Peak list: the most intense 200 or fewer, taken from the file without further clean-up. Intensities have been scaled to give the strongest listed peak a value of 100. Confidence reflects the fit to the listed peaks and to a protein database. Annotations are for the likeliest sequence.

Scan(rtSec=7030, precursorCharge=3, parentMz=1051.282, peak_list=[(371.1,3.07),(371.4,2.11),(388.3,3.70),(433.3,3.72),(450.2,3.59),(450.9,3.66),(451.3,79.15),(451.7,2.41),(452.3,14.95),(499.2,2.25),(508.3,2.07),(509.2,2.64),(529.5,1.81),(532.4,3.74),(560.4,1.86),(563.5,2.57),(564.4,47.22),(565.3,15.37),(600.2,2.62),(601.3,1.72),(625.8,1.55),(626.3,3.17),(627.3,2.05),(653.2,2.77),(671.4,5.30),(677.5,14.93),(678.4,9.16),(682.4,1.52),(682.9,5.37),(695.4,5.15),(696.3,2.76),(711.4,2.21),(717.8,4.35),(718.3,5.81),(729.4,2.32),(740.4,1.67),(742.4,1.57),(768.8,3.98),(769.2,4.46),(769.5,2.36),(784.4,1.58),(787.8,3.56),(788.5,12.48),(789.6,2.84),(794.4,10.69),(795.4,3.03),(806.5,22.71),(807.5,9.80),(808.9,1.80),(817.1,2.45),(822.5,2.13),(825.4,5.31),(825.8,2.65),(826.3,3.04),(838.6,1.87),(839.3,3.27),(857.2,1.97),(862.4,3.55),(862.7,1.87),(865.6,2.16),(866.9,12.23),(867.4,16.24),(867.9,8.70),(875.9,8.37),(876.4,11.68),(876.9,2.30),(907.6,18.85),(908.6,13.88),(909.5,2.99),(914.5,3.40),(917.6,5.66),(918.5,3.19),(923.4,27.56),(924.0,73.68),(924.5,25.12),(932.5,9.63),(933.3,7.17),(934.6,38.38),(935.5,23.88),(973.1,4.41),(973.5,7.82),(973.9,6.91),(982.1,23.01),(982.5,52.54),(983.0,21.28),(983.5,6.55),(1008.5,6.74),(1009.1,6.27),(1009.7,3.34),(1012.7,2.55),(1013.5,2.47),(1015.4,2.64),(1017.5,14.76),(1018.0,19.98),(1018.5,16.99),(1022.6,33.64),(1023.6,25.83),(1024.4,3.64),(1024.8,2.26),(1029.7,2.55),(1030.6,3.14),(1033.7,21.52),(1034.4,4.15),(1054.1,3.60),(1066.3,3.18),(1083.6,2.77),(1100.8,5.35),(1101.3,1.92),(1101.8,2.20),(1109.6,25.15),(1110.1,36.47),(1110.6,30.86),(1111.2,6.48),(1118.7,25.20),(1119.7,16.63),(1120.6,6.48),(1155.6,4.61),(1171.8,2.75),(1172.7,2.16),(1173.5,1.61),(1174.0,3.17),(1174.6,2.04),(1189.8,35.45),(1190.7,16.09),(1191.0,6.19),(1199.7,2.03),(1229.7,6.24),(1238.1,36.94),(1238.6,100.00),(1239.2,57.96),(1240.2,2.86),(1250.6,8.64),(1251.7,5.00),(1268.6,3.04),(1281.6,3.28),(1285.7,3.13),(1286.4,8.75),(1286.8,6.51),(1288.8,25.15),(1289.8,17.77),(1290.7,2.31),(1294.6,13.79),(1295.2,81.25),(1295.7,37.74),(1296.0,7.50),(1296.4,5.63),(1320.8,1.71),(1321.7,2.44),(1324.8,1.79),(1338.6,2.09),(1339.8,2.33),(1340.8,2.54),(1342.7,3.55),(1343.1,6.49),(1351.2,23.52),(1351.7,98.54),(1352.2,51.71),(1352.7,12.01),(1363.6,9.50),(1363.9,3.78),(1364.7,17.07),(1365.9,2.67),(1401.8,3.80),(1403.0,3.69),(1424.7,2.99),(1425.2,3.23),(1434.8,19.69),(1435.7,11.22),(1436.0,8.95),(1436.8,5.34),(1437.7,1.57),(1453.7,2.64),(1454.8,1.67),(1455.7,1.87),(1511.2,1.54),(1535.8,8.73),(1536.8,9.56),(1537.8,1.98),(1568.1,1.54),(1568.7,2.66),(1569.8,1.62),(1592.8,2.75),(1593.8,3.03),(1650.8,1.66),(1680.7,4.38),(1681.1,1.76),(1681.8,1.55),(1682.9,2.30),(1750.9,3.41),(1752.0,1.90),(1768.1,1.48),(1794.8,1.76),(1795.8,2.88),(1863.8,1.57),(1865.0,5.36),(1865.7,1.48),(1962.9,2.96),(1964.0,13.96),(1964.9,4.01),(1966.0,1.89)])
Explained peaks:
m/z 451.3: y1
m/z 564.4: y2
m/z 677.5: y3
m/z 806.5: y4
m/z 934.6: y5
m/z 1118.7: y7
m/z 1189.8: y8
m/z 1288.8: y9
m/z 1401.8: y10
m/z 532.4: b2
m/z 695.4: b3
m/z 794.4: b4
m/z 907.6: b5
m/z 1022.6: b6
m/z 1250.6: b8
m/z 1363.6: b9
m/z 1434.8: b10
m/z 1535.8: b11
m/z 1592.8: b12
m/z 1750.9: b14
m/z 876.4: b14++
m/z 932.5: b15++
m/z 982.5: b16++
m/z 1018.0: b17++
m/z 1110.1: b19++
m/z 1238.6: b21++
m/z 1295.2: b22++
m/z 1351.7: b23++
m/z 917.6: y5-NH3
m/z 1029.7: y6-H2O
m/z 1171.8: y8-H2O
m/z 866.9: b14-H2O++
m/z 923.4: b15-H2O++
m/z 565.3: y2 13C
m/z 696.3: b3 13C
m/z 795.4: b4 13C
m/z 807.5: y4 13C
m/z 908.6: b5 13C
m/z 918.5: y5-NH3 13C
m/z 935.5: y5 13C
m/z 1023.6: b6 13C
m/z 1190.7: y8 13C
m/z 1251.7: b8 13C
m/z 1289.8: y9 13C
m/z 1403.0: y10 13C
m/z 1435.7: b10 13C
m/z 1536.8: b11 13C
m/z 1593.8: b12 13C
m/z 1752.0: b14 13C
Ranking: {"[TMTpro]-QVYVLDPMLATGGTLVAAIQELIK[TMTpro]": "99%"}
Modified residues: a TMTpro tag on the N-terminus and a TMTpro tag on K24 | Elemental formula: C132[13C]14H245N29[15N]4O40S | Matched intensity: 51% | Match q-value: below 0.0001 | Protein match: Uracil phosphoribosyltransferase (upp, A0A291QB59) | Location: 125-148 | Neutral mass: 3150.824 Da | Residues the ladder does not order: Q1-V2, P7-M8, G13-T14, A18-I19

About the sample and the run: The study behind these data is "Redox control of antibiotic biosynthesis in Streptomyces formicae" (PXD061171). The sample was obtained from Streptomyces formicae. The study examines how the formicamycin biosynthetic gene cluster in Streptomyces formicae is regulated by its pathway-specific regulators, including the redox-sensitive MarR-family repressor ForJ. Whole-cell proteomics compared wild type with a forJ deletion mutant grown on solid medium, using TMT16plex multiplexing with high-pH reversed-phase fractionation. Sample details: material: whole-cell biomass; medium: SFM agar; time: 5 days growth. enzyme=trypsin. The spectra come from Orbitrap Eclipse, and fragmentation was by CID. Fragment m/z values are accurate only to about 0.5.